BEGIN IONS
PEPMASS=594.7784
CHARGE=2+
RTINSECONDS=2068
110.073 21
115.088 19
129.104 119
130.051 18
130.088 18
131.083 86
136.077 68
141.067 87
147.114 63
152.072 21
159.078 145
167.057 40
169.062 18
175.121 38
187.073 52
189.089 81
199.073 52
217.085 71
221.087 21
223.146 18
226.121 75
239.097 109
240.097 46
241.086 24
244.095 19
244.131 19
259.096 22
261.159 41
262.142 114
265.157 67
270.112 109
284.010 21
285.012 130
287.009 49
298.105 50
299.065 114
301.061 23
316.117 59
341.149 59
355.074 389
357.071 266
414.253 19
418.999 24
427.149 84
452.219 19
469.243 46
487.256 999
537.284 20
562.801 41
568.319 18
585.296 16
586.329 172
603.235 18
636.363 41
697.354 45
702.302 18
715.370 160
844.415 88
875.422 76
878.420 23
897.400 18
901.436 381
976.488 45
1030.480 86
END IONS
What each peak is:
y1 +K 147.114
y2 +D 262.142
y4 +PQ 487.256
y5 +V 586.329
y6 +E 715.370
y7 +E 844.415
y8 +G 901.436
y9 +E 1030.480
b2 +AS 159.078
b6 603.235
b7 +V 702.302
y1-H2O 129.104
y1-NH3 130.088
y2-H2O 244.131
y4-H2O 469.243
y5-H2O 568.319
y6-H2O 697.354
b2-H2O 141.067
b3-H2O 270.112
a2 131.083
int. EG-H2O 169.062
int. EG 187.073
int. SE-CO 189.089
int. SE-H2O 199.073
int. SE 217.085
int. PQ 226.121
int. EE-H2O 241.086
int. QD 244.095
int. EE 259.096
int. EGE-H2O 298.105
int. EGE 316.117
int. PQD 341.149
Best match: ASEGEEVPQDK
Conf.: 99%
Modified residues: none
Formula: C48H77N13O22
Precursor error: +9.8 ppm
Bond coverage: 8 of 10
Protein: Apoptosis-inducing factor 1, mitochondrial (AIFM1, O95831)
Position in protein: 117-127
Stretches of unproven order: A1-S2, P8-Q9

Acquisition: Taxonomy: Homo sapiens. Fragmentation technique: HCD.